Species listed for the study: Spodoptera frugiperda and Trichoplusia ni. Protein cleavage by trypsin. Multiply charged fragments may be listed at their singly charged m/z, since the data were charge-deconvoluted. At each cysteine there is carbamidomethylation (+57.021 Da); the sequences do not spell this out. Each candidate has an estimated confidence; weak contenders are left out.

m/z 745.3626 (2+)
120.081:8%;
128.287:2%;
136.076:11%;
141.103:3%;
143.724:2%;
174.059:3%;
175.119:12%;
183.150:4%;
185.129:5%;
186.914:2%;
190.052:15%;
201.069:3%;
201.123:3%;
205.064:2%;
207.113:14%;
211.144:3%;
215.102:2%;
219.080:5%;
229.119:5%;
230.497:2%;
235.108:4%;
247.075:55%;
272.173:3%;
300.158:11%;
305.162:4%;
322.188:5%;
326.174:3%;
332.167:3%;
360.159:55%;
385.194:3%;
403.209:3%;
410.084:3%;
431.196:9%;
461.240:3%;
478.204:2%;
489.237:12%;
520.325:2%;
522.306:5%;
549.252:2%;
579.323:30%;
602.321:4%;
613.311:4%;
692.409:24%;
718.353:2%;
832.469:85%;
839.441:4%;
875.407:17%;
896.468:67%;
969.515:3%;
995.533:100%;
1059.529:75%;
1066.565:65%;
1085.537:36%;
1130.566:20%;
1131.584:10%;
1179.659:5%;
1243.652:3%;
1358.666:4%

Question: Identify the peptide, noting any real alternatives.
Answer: MDLAYGM[Oxidation]LGSLFR, firm, 99%

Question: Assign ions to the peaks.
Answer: y9-CH4SO 995.533, y8-CH4SO 832.469, y9 1059.529, y8 896.468, y10-CH4SO 1066.565, b3 360.159, b2 247.075, y5 579.323, y6 692.409, y10 1130.566, int(AY-CO) 207.113, y1 175.119, int(DLA) 300.158, imm(Y) 136.076, b4 431.196, imm(F) 120.081, y4 522.306, int(LA) 185.129, a2 219.080, y11-CH4SO 1179.659, int(DL) 229.119, y2 322.188, y12 1358.666, y2-NH3 305.162, int(AY) 235.108, y7 839.441, int(SL) 201.123, y11 1243.652, a3 332.167, int(GM[Oxidation]) 205.064